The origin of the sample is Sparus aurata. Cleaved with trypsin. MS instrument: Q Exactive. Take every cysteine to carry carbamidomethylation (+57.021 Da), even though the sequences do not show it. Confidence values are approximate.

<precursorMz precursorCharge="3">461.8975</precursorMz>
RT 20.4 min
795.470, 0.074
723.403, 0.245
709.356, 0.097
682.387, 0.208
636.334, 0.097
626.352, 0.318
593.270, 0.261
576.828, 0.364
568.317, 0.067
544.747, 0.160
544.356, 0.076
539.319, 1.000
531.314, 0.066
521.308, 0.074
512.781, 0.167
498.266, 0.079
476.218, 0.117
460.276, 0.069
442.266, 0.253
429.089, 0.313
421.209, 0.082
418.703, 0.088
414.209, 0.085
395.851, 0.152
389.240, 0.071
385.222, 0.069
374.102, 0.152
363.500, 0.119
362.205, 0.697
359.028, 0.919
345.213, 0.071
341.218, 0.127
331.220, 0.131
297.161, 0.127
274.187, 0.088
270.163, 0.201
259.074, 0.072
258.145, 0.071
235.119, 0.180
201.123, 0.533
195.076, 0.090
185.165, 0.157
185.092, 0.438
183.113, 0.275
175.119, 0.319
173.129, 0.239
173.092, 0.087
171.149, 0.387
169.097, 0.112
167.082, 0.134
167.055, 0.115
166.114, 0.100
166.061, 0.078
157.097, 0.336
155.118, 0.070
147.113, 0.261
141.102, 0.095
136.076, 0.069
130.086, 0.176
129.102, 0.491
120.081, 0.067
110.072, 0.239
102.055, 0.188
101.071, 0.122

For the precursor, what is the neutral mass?
Using (m/z − 1.00728) × 3, the mass is 1382.671 Da.

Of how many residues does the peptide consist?
Number of residues: 11.

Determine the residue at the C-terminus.
Residue: arginine (R).

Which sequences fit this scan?
VVPHDQDFDRR
Conf.: 0.99

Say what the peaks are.
- 101.071: Imm-Q
- 110.072: Imm-H
- 120.081: Imm-F
- 166.114: y2++
- 171.149: a2
- 175.119: y1
- 297.161: y4++
- 331.220: y2
- 363.500: y8+++
- 395.851: y9+++
- 418.703: y6++
- 476.218: y7++
- 544.747: y8++
- 593.270: y9++